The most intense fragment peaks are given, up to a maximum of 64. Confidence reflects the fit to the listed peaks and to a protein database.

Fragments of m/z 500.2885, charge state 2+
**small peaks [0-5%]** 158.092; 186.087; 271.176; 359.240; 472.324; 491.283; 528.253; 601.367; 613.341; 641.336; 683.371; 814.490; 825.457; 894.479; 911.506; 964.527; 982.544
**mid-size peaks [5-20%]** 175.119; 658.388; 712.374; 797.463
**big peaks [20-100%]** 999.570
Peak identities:
- y1, 175.119
- y3, 359.240
- y4, 472.324
- y5, 601.367
- y6, 658.388
- y7, 814.490
- b2, 186.087
- b5, 528.253
- b6, 641.336
- b7, 712.374
- b8, 825.457
- y2-NH3, 271.176
- y7-NH3, 797.463
- y8-NH3, 911.506
- a2, 158.092
- a6, 613.341
- parent-H2O^2, 491.283
- parent, 999.570
Proposed sequence: ANRGEIAIR (prob. 99%)
Bond coverage: 7 of 8; Organism: Homo sapiens; Neutral mass: 998.562 Da

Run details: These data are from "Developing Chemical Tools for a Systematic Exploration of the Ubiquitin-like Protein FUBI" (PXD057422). Origin (species): Homo sapiens. Experimental condition: strain: HEK293T; material: cell lysate pulldown; extract: neutravidin affinity pulldown. Proteolysis was carried out with trypsin. The instrument in this experiment was Orbitrap Exploris 480. Fragments with a clear isotope pattern were recalculated as singly charged ions.